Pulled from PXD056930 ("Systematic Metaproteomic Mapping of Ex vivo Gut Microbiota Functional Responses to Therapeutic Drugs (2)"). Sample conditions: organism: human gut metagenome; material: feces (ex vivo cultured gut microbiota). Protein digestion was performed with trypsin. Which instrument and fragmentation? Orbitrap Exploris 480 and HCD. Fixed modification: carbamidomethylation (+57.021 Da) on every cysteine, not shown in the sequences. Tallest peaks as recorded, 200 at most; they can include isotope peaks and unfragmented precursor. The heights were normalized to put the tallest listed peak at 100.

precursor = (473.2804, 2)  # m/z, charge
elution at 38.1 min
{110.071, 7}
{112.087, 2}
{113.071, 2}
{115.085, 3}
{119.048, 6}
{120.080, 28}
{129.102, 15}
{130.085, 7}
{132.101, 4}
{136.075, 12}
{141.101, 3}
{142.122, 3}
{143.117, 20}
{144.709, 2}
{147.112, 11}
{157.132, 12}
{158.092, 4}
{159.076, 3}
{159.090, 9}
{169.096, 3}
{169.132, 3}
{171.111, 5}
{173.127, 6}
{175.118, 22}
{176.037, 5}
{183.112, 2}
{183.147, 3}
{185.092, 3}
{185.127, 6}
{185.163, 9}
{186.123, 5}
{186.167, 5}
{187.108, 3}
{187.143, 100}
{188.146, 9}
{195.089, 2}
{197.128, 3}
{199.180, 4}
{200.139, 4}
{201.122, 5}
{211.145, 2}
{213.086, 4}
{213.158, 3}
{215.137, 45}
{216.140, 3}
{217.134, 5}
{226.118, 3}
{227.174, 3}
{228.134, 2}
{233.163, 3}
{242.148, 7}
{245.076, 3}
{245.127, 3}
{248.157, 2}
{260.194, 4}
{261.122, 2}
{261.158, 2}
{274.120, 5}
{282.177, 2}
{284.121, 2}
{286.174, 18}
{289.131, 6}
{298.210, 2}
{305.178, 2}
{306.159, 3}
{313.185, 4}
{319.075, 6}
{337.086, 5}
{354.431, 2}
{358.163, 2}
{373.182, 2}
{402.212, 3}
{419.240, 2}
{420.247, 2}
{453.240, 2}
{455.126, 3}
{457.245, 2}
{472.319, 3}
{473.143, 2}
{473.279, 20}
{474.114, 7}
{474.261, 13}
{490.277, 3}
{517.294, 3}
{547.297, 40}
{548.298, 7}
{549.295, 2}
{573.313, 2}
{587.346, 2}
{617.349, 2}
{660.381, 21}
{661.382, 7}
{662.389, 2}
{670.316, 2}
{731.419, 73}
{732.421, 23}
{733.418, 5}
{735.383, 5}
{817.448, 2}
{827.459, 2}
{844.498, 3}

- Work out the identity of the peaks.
  imm R-17 (112.087) | IG-28 internal (143.117) | LA-28 internal (157.132) | y1-17 (158.092) | IG internal (171.111) | y1 (175.118) | LA internal (185.127) | a2 (187.143) | a2 isotope (188.146) | b2-18 (197.128) | b2 (215.137) | b2 isotope (216.140) | AIG internal (242.148) | b3 (286.174) | y2-17 (289.131) | LAI internal (298.210) | y2 (306.159) | AIGA internal (313.185) | y3-17 (402.212) | y3 (419.240) | precursor^2+ (473.279) | y4 (490.277) | y5 (547.297) | y5 isotope (548.298) | y6 (660.381) | y6 isotope (661.382) | y6 2nd isotope (662.389) | y7 (731.419) | y7 isotope (732.421) | y7 2nd isotope (733.418) | y8 (844.498)

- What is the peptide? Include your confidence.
  1. TLAIGALMR	0.99

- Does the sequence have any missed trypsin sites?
  None present.

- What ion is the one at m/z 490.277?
  That's y4 at m/z 490.277, in other words the last 4 residues (ALMR), charge 1+.